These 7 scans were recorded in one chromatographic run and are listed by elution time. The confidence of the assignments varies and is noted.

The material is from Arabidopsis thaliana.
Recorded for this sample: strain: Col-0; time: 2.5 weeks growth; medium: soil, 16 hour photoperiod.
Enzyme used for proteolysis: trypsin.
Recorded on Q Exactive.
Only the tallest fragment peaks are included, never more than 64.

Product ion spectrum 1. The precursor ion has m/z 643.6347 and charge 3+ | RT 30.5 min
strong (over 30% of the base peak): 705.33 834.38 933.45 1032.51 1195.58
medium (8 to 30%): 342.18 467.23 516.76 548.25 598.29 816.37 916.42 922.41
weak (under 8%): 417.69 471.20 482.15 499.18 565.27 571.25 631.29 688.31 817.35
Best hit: unassigned

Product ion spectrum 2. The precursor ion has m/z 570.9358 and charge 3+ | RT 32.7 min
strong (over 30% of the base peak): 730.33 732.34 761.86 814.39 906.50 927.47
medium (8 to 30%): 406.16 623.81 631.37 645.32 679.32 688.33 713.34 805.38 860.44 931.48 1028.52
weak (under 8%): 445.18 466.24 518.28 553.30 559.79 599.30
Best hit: no confident match

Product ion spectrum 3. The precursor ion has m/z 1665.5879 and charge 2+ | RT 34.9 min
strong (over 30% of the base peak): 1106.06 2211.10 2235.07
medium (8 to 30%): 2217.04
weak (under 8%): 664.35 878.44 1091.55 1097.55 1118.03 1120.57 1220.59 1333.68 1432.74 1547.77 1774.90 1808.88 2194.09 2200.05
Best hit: not identified

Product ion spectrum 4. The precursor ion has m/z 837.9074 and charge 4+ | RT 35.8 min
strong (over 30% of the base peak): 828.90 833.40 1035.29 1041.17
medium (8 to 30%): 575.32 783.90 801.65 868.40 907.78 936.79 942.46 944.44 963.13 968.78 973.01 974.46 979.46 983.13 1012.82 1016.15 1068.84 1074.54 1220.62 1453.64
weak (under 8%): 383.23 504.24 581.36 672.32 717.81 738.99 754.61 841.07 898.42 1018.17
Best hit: unknown

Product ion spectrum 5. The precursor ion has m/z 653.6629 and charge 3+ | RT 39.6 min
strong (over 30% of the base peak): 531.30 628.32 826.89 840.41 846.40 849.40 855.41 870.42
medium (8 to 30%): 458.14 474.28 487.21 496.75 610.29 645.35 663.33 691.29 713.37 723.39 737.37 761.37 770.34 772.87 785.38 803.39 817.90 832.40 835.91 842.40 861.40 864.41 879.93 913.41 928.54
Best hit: no confident match

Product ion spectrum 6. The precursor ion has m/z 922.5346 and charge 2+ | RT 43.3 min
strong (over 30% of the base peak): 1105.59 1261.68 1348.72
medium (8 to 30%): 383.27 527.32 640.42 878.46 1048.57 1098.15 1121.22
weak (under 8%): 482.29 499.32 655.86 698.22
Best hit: RLLTVGVGFGLVGTEPTK - possible
Fragment ions: {"b6": 640.42, "y10": 1048.57, "y11": 1105.59, "y13": 1261.68}

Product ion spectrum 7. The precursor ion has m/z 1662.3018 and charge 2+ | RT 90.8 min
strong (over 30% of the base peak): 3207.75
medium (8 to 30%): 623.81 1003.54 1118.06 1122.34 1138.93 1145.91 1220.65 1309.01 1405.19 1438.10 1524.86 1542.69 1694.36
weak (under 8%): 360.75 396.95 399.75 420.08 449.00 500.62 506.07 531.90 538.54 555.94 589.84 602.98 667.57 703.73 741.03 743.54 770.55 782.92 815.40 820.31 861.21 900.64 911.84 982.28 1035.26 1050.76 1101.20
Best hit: none found